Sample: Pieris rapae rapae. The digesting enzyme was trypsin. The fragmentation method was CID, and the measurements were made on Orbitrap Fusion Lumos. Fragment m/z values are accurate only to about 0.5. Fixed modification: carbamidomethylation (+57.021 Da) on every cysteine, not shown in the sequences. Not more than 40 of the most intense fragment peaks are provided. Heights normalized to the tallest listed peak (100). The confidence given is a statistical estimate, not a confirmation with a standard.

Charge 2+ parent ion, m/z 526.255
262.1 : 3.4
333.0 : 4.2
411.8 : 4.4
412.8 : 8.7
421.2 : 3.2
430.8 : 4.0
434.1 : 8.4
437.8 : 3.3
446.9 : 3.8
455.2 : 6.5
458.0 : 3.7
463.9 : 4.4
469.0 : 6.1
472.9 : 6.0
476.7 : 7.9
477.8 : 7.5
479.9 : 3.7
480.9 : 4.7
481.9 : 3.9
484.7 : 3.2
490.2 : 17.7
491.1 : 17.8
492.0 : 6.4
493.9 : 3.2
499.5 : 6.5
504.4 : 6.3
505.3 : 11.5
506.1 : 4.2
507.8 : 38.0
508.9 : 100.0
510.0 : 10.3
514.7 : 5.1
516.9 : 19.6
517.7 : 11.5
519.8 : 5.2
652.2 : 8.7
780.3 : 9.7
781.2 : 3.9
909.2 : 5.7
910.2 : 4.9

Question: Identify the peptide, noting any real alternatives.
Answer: AAEQFATADK (very strong)

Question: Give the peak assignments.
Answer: y(2) (262.1); y(3) (333.0); y(4) (434.1); y(5) (505.3); y(6) (652.2); y(7) (780.3); y(8)²⁺ (455.2); y(9)²⁺ (491.1); y(5) 13C (506.1); y(7) 13C (781.2)

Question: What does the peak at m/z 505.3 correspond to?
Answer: It is y(5) at m/z 505.3: the last 5 residues (ATADK), charge 1+.

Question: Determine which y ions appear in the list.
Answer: y2, y3, y4, y5, y6, y7, y8 and y9.

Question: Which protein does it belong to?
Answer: Heat shock 70 kDa protein cognate 5 (PIBRA_LOCUS10667, A0A9P0TTC8, Pieris brassicae), residues 571 to 580; number of other genes with the same peptide: 3.

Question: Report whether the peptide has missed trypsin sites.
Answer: No.